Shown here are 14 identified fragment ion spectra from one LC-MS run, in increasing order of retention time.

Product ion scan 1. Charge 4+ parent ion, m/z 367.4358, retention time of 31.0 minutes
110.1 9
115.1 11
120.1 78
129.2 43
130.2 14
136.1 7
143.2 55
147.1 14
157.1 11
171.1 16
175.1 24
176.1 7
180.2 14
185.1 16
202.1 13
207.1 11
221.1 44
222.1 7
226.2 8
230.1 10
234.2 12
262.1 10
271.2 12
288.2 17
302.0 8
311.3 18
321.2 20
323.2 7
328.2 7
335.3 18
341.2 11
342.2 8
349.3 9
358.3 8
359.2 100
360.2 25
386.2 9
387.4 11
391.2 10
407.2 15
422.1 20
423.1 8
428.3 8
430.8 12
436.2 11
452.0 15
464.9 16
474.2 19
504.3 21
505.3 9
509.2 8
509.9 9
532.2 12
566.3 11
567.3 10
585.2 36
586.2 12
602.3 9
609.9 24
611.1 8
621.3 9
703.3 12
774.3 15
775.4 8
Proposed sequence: TFSNDKATKDPSR
Confidence: very strong
Mods: none
Molecular formula: C61H99N19O23
Calculated mass: 1465.7161 Da
Mass error: -1.4 ppm
Explained intensity: 44%
Bonds covered: 11 of 12
Peak labels: 359.2 -> y(3); 120.1 -> immonium F; 221.1 -> a(2); 585.2 -> y(5)-NH3; 360.2 -> y(3) iso1; 175.1 -> y(1); 609.9 -> y(11)^2; 474.2 -> y(4); 774.3 -> y(7); 452.0 -> y(8)^2; 703.3 -> y(6); 586.2 -> y(5)-NH3 iso1; 157.1 -> y(1)-H2O; 566.3 -> y(10)^2; 341.2 -> y(3)-H2O; 262.1 -> y(2); 602.3 -> y(5); 509.2 -> y(9)^2; 775.4 -> y(7) iso1

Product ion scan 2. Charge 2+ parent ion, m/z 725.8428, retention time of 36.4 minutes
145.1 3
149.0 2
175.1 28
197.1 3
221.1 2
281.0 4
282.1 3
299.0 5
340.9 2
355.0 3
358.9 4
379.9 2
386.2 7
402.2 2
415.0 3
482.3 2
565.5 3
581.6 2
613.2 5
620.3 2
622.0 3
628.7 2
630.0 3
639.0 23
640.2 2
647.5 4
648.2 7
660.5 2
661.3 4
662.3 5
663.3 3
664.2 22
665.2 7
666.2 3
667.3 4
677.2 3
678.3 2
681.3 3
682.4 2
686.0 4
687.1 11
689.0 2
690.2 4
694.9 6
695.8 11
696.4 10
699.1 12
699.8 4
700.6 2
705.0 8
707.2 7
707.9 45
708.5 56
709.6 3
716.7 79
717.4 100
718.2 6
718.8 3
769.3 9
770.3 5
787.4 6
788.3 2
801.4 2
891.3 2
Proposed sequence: GRGDYDGIGGRGDR
Confidence: strong
Mods: none
Molecular formula: C57H91N23O22
Calculated mass: 1449.6709 Da
Mass error: +0.1 ppm
Explained intensity: 32%
Bonds covered: 4 of 13
Peak labels: 716.7 -> prec-H2O^2; 175.1 -> y(1); 639.0 -> b(13)^2; 664.2 -> b(6); 769.3 -> y(8)-H2O; 386.2 -> b(4); 665.2 -> b(6) iso1; 787.4 -> y(8); 197.1 -> b(2)-NH3; 788.3 -> y(8) iso1; 891.3 -> b(9)

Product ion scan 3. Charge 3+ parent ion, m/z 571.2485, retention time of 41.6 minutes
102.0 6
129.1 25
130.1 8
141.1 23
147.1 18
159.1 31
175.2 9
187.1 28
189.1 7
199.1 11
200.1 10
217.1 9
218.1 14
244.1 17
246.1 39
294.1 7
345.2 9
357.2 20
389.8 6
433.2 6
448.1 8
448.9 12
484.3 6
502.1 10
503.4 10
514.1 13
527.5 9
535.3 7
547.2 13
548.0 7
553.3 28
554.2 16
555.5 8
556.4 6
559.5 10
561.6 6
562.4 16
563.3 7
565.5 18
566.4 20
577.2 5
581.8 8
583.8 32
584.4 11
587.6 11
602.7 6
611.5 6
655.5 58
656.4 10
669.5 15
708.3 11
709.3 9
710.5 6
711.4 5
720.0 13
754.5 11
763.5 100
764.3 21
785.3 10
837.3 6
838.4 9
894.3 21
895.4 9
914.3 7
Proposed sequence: GESESEAKGEMETEAK
Confidence: very strong
Mods: none
Molecular formula: C67H110N18O32S
Calculated mass: 1710.7254 Da
Mass error: -1.0 ppm
Explained intensity: 44%
Bonds covered: 10 of 15
Peak labels: 763.5 -> y(14)^2; 655.5 -> y(12)^2; 246.1 -> a(3); 159.1 -> a(2); 187.1 -> b(2); 129.1 -> y(1)-H2O; 894.3 -> y(8); 565.5 -> prec-H2O^3; 147.1 -> y(1); 218.1 -> y(2); 547.2 -> y(10)^2; 720.0 -> y(13)^2; 708.3 -> y(6); 895.4 -> y(8) iso1; 837.3 -> y(7); 577.2 -> y(5)

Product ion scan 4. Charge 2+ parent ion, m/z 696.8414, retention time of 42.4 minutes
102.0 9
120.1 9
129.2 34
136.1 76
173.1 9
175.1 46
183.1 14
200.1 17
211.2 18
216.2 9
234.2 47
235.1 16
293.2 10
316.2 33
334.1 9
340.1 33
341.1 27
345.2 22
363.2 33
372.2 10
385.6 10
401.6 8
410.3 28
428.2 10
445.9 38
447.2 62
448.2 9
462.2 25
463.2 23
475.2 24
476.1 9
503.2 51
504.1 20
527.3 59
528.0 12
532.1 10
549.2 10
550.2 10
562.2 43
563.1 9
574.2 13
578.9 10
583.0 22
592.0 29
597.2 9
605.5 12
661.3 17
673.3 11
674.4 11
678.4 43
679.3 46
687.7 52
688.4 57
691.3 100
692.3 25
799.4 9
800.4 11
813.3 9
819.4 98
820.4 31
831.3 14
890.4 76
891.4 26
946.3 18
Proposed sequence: (pyro)-QVEYAKEDGSKR
Confidence: very strong
Mods: cyclisation to pyroglutamate on the N-terminus
Molecular formula: C59H93N17O22
Calculated mass: 1391.6681 Da
Mass error: +0.1 ppm
Explained intensity: 61%
Bonds covered: 8 of 11
Peak labels: 691.3 -> y(6); 819.4 -> y(7); 136.1 -> immonium Y; 890.4 -> y(8); 447.2 -> y(4); 527.3 -> y(9)^2; 687.7 -> prec-H2O^2; 503.2 -> b(4); 175.1 -> y(1); 562.2 -> y(5); 445.9 -> y(8)^2; 340.1 -> b(3); 820.4 -> y(7) iso1; 592.0 -> y(10)^2; 410.3 -> y(7)^2; 891.4 -> y(8) iso1; 692.3 -> y(6) iso1; 475.2 -> a(4); 504.1 -> b(4) iso1; 211.2 -> b(2); 946.3 -> b(8); 183.1 -> a(2); 831.3 -> b(7); 574.2 -> b(5); 673.3 -> y(6)-H2O; 563.1 -> y(5) iso1; 448.2 -> y(4) iso1; 813.3 -> b(7)-H2O

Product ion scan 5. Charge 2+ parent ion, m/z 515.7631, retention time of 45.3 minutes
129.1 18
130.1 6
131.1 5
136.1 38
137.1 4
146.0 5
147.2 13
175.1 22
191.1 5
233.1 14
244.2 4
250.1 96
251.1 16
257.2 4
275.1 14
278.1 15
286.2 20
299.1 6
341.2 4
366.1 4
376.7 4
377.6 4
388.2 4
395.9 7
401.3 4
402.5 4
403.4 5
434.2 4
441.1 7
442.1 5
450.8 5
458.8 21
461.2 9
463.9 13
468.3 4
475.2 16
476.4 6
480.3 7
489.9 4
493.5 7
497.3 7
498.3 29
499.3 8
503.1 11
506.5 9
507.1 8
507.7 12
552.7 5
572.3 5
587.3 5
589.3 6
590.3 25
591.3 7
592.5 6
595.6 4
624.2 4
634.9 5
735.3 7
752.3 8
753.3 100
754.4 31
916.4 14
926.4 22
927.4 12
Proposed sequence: NYYDSIKK
Confidence: very strong
Mods: none
Molecular formula: C47H71N11O15
Calculated mass: 1029.5131 Da
Mass error: -1.4 ppm
Explained intensity: 54%
Bonds covered: 7 of 7
Peak labels: 753.3 -> y(6); 250.1 -> a(2); 136.1 -> immonium Y; 754.4 -> y(6) iso1; 590.3 -> y(5); 458.8 -> y(7)^2; 475.2 -> y(4); 278.1 -> b(2); 275.1 -> y(2); 916.4 -> y(7); 147.2 -> y(1); 506.5 -> prec-H2O^2; 591.3 -> y(5) iso1; 441.1 -> b(3); 735.3 -> y(6)-H2O; 476.4 -> y(4) iso1; 572.3 -> y(5)-H2O; 257.2 -> y(2)-H2O; 388.2 -> y(3)

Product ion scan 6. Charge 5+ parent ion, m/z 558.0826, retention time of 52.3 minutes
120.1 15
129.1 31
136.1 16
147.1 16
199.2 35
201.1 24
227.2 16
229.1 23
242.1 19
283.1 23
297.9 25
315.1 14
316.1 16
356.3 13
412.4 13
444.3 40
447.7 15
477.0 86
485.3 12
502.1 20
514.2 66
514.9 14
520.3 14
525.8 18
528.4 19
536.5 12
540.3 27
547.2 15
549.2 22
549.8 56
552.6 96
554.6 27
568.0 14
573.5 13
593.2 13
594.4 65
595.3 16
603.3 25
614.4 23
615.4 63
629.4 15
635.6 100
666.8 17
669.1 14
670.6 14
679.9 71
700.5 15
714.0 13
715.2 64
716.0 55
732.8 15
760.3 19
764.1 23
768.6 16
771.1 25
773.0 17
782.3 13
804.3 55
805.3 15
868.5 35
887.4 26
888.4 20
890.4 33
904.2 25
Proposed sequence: SPTKAEPATPAEAAQSDRHSLLEHSR
Confidence: very strong
Mods: none
Molecular formula: C116H188N38O42
Calculated mass: 2785.3743 Da
Mass error: +0.8 ppm
Explained intensity: 21%
Bonds covered: 11 of 25
Peak labels: 635.6 -> y(17)^3; 804.3 -> y(14)^2; 868.5 -> y(15)^2; 554.6 -> prec-H2O^5; 904.2 -> y(16)^2; 614.4 -> b(6); 528.4 -> y(4); 768.6 -> y(13)^2; 568.0 -> y(9)^2; 669.1 -> y(11)^2 or y(18)^3; 356.3 -> b(7)^2; 782.3 -> b(8); 485.3 -> b(5); 536.5 -> y(14)^3

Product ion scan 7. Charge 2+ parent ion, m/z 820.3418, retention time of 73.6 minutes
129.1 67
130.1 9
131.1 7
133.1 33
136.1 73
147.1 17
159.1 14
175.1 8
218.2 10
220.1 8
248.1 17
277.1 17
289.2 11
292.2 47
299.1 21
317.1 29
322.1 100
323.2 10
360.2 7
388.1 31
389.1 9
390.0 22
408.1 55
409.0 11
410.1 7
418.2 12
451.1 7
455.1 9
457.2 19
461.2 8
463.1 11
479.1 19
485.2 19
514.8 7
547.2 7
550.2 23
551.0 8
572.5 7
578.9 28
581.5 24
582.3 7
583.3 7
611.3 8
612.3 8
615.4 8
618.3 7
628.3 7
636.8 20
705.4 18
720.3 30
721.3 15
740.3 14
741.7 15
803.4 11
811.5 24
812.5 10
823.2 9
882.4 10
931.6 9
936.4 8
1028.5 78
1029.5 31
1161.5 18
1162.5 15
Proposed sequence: C(cam)SC(cam)APGWTGLSC(cam)QR
Confidence: very strong
Mods: carbamidomethylation on C1, carbamidomethylation on C3 and carbamidomethylation on C12
Molecular formula: C65H102N22O22S3
Calculated mass: 1638.6701 Da
Mass error: -0.7 ppm
Explained intensity: 32%
Bonds covered: 8 of 13
Peak labels: 408.1 -> b(3); 133.1 -> a(1); 720.3 -> y(6); 581.5 -> y(10)^2; 811.5 -> prec-H2O^2; 550.2 -> y(4); 390.0 -> b(3)-H2O; 479.1 -> b(4); 1161.5 -> y(10); 248.1 -> b(2); 721.3 -> y(6) iso1; 1162.5 -> y(10) iso1; 740.3 -> y(13)^2; 159.1 -> immonium W; 463.1 -> y(3); 409.0 -> b(3) iso1; 803.4 -> y(7)-H2O; 175.1 -> y(1); 220.1 -> a(2); 551.0 -> y(4) iso1; 461.2 -> b(4)-H2O; 451.1 -> a(4)

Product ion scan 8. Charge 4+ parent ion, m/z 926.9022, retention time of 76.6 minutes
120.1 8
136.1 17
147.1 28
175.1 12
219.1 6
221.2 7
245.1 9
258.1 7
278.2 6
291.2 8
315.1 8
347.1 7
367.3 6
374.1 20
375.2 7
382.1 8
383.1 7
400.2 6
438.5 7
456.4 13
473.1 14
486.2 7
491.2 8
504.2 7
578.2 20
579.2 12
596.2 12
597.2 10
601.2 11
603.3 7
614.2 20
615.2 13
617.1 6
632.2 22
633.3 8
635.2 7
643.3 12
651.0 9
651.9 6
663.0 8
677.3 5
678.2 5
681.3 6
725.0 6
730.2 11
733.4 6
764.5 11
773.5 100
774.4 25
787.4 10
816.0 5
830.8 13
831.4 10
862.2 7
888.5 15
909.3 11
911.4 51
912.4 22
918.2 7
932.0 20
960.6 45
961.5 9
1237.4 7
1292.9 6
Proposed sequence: QGSGSSQPM(ox)EVQEGYGFGSDDPYSSAEPHVSGMKR
Confidence: very strong
Mods: oxidation on M9
Molecular formula: C154H230N44O59S2
Calculated mass: 3703.5791 Da
Mass error: +0.2 ppm
Explained intensity: 56%
Bonds covered: 14 of 34
Peak labels: 773.5 -> y(14)^2; 911.4 -> y(8); 960.6 -> y(18)^2; 632.2 -> b(7); 912.4 -> y(8) iso1; 578.2 -> y(5); 614.2 -> b(7)-H2O; 932.0 -> y(17)^2; 136.1 -> immonium Y; 888.5 -> y(16)^2; 473.1 -> y(4)-H2O; 456.4 -> y(8)^2; 830.8 -> y(15)^2; 643.3 -> y(12)^2; 175.1 -> y(1); 245.1 -> a(3); 120.1 -> immonium F; 633.3 -> b(7) iso1; 491.2 -> y(4); 486.2 -> b(6)-H2O; 504.2 -> b(6); 725.0 -> y(13)^2; 400.2 -> b(5)-NH3; 677.3 -> y(6)

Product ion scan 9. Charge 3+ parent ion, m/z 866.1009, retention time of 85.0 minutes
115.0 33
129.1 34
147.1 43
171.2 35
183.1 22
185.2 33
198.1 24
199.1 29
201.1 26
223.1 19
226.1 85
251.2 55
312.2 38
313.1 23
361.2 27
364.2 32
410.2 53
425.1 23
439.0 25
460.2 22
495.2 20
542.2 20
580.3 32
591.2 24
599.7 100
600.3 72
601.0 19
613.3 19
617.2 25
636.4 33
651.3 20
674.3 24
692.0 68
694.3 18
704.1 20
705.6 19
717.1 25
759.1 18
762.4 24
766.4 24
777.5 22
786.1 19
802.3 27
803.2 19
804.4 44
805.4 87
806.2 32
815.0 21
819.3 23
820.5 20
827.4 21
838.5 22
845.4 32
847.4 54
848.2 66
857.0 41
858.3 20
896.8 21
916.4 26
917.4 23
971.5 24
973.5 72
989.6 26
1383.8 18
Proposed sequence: LHLESPQPSPQPSPQGAGNVDVWR
Confidence: very strong
Mods: none
Molecular formula: C114H174N34O36
Calculated mass: 2595.2830 Da
Mass error: -0.8 ppm
Explained intensity: 41%
Bonds covered: 14 of 23
Peak labels: 599.7 -> y(11)^2; 805.4 -> b(7); 973.5 -> y(9); 692.0 -> y(13)^2; 848.2 -> y(16)^2; 251.2 -> b(2); 804.4 -> y(15)^2; 364.2 -> b(3); 845.4 -> y(7); 580.3 -> b(5); 806.2 -> b(7) iso1; 361.2 -> y(2); 916.4 -> y(8); 989.6 -> b(9); 971.5 -> b(9)-H2O; 674.3 -> y(5); 460.2 -> y(3); 183.1 -> b(3)^2; 827.4 -> y(7)-H2O; 495.2 -> b(9)^2; 223.1 -> a(2)

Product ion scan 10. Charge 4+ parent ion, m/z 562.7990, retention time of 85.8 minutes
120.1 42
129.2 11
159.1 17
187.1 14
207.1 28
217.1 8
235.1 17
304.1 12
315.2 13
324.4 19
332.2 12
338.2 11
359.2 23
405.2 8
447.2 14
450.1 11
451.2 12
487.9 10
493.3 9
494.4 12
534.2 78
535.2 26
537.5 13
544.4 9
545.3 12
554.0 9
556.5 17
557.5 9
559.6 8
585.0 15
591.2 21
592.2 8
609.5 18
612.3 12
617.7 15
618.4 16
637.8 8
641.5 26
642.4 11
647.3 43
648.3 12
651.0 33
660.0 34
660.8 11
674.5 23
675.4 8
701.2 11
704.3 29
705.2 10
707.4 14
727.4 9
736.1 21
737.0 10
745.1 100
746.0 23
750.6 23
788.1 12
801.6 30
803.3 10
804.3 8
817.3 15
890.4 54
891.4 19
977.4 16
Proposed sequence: GKEFSGRPQMVTLGLLSDQGK
Confidence: very strong
Mods: none
Molecular formula: C97H162N28O31S
Calculated mass: 2247.1682 Da
Mass error: -0.6 ppm
Explained intensity: 42%
Bonds covered: 10 of 20
Peak labels: 745.1 -> b(14)^2; 534.2 -> y(5); 647.3 -> y(6); 120.1 -> immonium F; 660.0 -> b(12)^2; 651.0 -> b(12)-H2O^2; 801.6 -> b(15)^2; 535.2 -> y(5) iso1; 324.4 -> y(6)^2; 609.5 -> b(11)^2; 817.3 -> y(8); 447.2 -> y(4); 187.1 -> y(2)-NH3; 315.2 -> b(3); 648.3 -> y(6) iso1; 494.4 -> b(9)^2; 332.2 -> y(3)

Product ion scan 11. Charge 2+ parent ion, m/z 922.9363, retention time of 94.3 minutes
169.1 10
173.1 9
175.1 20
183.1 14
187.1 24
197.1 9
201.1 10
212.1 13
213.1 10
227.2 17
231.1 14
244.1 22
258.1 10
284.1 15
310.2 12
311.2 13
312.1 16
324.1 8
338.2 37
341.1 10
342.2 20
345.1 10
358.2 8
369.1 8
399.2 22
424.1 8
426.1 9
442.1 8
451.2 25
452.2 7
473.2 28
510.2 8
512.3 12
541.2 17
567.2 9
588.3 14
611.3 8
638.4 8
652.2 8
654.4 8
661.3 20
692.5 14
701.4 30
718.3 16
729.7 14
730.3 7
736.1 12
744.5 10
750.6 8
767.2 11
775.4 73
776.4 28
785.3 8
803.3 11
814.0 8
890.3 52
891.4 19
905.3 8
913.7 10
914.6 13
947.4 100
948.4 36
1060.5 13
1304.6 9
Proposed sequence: EAGEGPEDLGDGGPLLYR
Confidence: very strong
Mods: none
Molecular formula: C79H121N21O30
Calculated mass: 1843.8588 Da
Mass error: -0.4 ppm
Explained intensity: 58%
Bonds covered: 14 of 17
Peak labels: 947.4 -> y(9); 775.4 -> y(7); 890.3 -> y(8); 338.2 -> y(2); 948.4 -> y(9) iso1; 701.4 -> y(6)-NH3 or y(13)^2; 776.4 -> y(7) iso1; 451.2 -> y(3); 175.1 -> y(1); 661.3 -> y(5); 891.4 -> y(8) iso1; 541.2 -> b(6); 718.3 -> y(6); 588.3 -> y(11)^2; 183.1 -> b(2)-H2O; 1060.5 -> y(10); 767.2 -> b(8)-H2O; 913.7 -> prec-H2O^2; 258.1 -> b(3); 201.1 -> b(2); 426.1 -> b(5)-H2O; 1304.6 -> y(12); 173.1 -> a(2); 785.3 -> b(8); 369.1 -> b(4)-H2O; 652.2 -> b(7)-H2O; 452.2 -> y(3) iso1; 730.3 -> y(14)^2

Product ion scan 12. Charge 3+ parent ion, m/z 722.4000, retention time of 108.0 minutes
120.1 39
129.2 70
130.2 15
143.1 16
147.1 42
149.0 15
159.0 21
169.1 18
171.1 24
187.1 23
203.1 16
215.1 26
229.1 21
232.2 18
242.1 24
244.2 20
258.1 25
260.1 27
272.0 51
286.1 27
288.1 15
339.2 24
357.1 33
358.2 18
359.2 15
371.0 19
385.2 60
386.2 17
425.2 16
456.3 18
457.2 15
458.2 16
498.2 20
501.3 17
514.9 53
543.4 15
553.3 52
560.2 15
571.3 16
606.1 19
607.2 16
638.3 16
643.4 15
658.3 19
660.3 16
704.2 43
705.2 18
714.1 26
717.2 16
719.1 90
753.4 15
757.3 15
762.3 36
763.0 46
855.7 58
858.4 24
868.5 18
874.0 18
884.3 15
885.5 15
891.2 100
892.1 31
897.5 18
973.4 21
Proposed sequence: VDGIAWSPETKLDSLPPVIK
Confidence: very strong
Mods: none
Molecular formula: C100H161N23O30
Calculated mass: 2164.1780 Da
Mass error: +0.1 ppm
Explained intensity: 48%
Bonds covered: 12 of 19
Peak labels: 891.2 -> y(16)^2; 719.1 -> y(13)^2; 129.2 -> y(1)-H2O; 385.2 -> b(4); 855.7 -> y(15)^2 or b(16)^2; 553.3 -> y(5); 272.0 -> b(3); 147.1 -> y(1); 762.3 -> y(14)^2; 357.1 -> a(4); 260.1 -> y(2); 215.1 -> b(2); 242.1 -> y(2)-H2O; 187.1 -> a(2); 159.0 -> immonium W; 244.2 -> a(3); 606.1 -> y(11)^2; 868.5 -> y(8); 456.3 -> y(4); 386.2 -> b(4) iso1; 753.4 -> y(7)

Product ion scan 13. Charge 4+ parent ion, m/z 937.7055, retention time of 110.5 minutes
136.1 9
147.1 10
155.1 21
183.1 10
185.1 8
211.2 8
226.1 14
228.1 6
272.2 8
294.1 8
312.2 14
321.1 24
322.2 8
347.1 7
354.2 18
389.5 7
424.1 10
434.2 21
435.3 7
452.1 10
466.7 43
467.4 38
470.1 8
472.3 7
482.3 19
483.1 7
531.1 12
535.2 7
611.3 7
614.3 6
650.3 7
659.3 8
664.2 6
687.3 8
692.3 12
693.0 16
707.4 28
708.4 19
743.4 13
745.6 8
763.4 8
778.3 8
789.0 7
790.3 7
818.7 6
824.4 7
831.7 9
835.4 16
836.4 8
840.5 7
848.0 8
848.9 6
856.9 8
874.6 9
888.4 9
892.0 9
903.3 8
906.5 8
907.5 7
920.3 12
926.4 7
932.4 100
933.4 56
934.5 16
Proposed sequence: GSYSYVAAGSSGNDYDLM(ox)AQPITPGPSIPGAPQPIPR
Confidence: strong
Mods: oxidation on M18
Molecular formula: C165H251N43O55S
Calculated mass: 3746.7886 Da
Mass error: +1.1 ppm
Explained intensity: 32%
Bonds covered: 7 of 36
Peak labels: 932.4 -> y(9); 466.7 -> y(9)^2; 707.4 -> y(6); 482.3 -> y(4); 354.2 -> y(6)^2; 835.4 -> y(8); 136.1 -> immonium Y; 836.4 -> y(8) iso1; 272.2 -> y(2); 848.0 -> y(17)^2; 778.3 -> y(7); 483.1 -> y(4) iso1

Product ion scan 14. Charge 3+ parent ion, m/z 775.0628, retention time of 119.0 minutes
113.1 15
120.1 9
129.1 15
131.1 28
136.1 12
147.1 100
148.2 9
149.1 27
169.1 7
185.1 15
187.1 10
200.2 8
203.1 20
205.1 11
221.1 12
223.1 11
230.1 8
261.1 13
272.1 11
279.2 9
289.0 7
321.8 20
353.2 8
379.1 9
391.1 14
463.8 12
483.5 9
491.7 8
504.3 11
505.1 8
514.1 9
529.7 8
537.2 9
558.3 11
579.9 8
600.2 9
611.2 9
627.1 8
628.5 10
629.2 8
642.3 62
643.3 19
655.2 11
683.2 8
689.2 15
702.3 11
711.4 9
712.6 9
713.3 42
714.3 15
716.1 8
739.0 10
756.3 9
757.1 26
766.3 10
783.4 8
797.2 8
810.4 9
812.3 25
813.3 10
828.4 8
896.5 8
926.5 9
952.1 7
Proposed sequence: YSQYLQLLASDTQVAPC(cam)LPR
Confidence: strong
Mods: carbamidomethylation on C17
Molecular formula: C103H163N27O32S
Calculated mass: 2322.1678 Da
Mass error: -0.5 ppm
Explained intensity: 30%
Bonds covered: 8 of 19
Peak labels: 642.3 -> y(5); 713.3 -> y(6); 812.3 -> y(7); 321.8 -> y(5)^2; 643.3 -> y(5) iso1; 136.1 -> immonium Y; 223.1 -> a(2); 272.1 -> y(2); 655.2 -> b(5); 766.3 -> b(6)-NH3; 813.3 -> y(7) iso1; 379.1 -> b(3); 756.3 -> b(13)^2; 783.4 -> b(6); 896.5 -> b(7)

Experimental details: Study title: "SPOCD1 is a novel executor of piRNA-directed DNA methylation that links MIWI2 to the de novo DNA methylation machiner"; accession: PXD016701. The sample was taken from Mus musculus. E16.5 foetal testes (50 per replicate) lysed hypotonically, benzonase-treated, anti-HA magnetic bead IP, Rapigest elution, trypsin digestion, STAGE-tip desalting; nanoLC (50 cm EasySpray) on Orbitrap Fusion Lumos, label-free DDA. The sample: material: foetal testis; time: embryonic day 16.5; genotype: Spocd1 HA-tagged (Spocd1HA/+); treatment: benzonase; extract: anti-HA immunoprecipitation. Enzyme used for proteolysis: trypsin. Mass spectrometer: Orbitrap Fusion Lumos. Fragmentation method: HCD. Fragment tolerance: 0.5 m/z.